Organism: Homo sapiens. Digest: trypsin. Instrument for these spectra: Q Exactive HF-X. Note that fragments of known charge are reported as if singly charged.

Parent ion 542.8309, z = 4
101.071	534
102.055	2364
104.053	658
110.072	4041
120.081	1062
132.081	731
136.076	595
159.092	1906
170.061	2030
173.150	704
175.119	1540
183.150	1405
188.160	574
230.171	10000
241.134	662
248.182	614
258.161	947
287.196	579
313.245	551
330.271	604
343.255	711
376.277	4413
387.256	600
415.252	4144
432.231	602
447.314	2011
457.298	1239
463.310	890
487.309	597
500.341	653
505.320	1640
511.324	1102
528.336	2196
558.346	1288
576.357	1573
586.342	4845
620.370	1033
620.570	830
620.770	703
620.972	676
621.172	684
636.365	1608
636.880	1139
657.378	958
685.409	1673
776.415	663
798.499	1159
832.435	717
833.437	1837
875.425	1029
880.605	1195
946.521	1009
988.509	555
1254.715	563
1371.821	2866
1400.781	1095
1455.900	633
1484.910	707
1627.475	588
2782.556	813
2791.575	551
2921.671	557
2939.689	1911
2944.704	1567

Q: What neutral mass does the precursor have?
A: The expression (m/z − 1.00728) × 4 evaluates to 2167.294 Da.

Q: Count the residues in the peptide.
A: Length: 13 residues.

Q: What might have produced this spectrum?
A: [+229.1629]-LNEVIVNK[+229.1629]SHEAK[+229.1629]
Probability correct: 0.99

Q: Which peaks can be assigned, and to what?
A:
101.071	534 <unknown>
102.055	2364 <Imm-E>
104.053	658 <unknown>
110.072	4041 <Imm-H>
120.081	1062 <unknown>
132.081	731 <unknown>
136.076	595 <unknown>
159.092	1906 <unknown>
170.061	2030 <unknown>
173.150	704 <unknown>
175.119	1540 <unknown>
183.150	1405 <unknown>
188.160	574 <unknown>
230.171	10000 <whole tag>
241.134	662 <unknown>
248.182	614 <unknown>
258.161	947 <unknown>
287.196	579 <unknown>
313.245	551 <unknown>
330.271	604 <unknown>
343.255	711 <b1>
376.277	4413 <y1>
387.256	600 <unknown>
415.252	4144 <unknown>
432.231	602 <unknown>
447.314	2011 <y2>
457.298	1239 <b2>
463.310	890 <unknown>
487.309	597 <unknown>
500.341	653 <unknown>
505.320	1640 <unknown>
511.324	1102 <unknown>
528.336	2196 <unknown>
558.346	1288 <a3>
576.357	1573 <y3>
586.342	4845 <b3>
620.370	1033 <unknown>
620.570	830 <unknown>
620.770	703 <unknown>
620.972	676 <unknown>
621.172	684 <unknown>
636.365	1608 <unknown>
636.880	1139 <unknown>
657.378	958 <unknown>
685.409	1673 <b4>
776.415	663 <unknown>
798.499	1159 <b5>
832.435	717 <unknown>
833.437	1837 <unknown>
875.425	1029 <unknown>
880.605	1195 <unknown>
946.521	1009 <unknown>
988.509	555 <unknown>
1254.715	563 <y7-17>
1371.821	2866 <unknown>
1400.781	1095 <unknown>
1455.900	633 <b9>
1484.910	707 <unknown>
1627.475	588 <unknown>
2782.556	813 <unknown>
2791.575	551 <unknown>
2921.671	557 <unknown>
2939.689	1911 <unknown>
2944.704	1567 <unknown>